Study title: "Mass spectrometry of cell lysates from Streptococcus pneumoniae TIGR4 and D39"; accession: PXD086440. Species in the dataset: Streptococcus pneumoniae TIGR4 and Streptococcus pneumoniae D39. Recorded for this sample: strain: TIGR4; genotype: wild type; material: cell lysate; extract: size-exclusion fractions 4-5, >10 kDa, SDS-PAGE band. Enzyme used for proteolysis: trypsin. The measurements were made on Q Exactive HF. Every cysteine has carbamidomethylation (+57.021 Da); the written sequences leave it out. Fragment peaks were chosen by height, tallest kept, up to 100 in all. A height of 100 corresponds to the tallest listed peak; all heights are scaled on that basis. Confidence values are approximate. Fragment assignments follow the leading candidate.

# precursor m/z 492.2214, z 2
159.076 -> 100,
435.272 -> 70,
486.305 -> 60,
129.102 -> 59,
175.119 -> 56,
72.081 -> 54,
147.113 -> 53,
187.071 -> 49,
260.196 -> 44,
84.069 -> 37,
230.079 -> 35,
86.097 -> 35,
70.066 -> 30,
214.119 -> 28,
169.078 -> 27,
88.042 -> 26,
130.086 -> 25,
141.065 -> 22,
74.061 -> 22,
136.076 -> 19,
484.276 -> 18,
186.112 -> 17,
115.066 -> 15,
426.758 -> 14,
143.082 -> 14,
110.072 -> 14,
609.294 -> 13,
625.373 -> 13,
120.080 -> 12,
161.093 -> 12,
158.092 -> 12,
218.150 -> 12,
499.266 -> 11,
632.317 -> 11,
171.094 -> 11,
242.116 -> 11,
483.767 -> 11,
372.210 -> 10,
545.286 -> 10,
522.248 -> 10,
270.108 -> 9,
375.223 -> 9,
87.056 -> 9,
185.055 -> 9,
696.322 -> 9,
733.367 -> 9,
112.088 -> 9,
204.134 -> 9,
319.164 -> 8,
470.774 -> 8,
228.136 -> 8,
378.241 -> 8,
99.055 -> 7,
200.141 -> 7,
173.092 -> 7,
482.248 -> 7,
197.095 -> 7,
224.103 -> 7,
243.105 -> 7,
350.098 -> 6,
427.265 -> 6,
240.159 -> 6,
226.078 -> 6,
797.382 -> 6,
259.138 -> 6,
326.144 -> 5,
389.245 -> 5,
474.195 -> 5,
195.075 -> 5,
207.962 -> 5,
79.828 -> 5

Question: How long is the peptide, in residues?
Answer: Residue count: 9.

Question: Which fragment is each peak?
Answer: 159.076 is a2, 129.102 is y1-H2O, 147.113 is y1, 187.071 is b2, 260.196 is y2, 86.097 is imm L/I, 130.086 is y1-NH3, 74.061 is imm T, 609.294 is y5, 270.108 is b3-H2O, 375.223 is y3, 696.322 is y6, 797.382 is y7

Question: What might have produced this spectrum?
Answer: DATSSM[Oxidation]DIK
Est. probability: 99%

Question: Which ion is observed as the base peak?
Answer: m/z 159.076 is identified as a2, representing the first 2 residues (DA), charge 1+, minus CO.

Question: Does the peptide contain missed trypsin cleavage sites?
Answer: The peptide contains none.

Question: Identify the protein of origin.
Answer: Pyruvate kinase (pyk, A0A0H2ZQE0, Streptococcus pneumoniae), residues 393 to 401.

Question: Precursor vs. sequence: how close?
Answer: The calculated m/z is 492.2211, so the error is +0.5 ppm.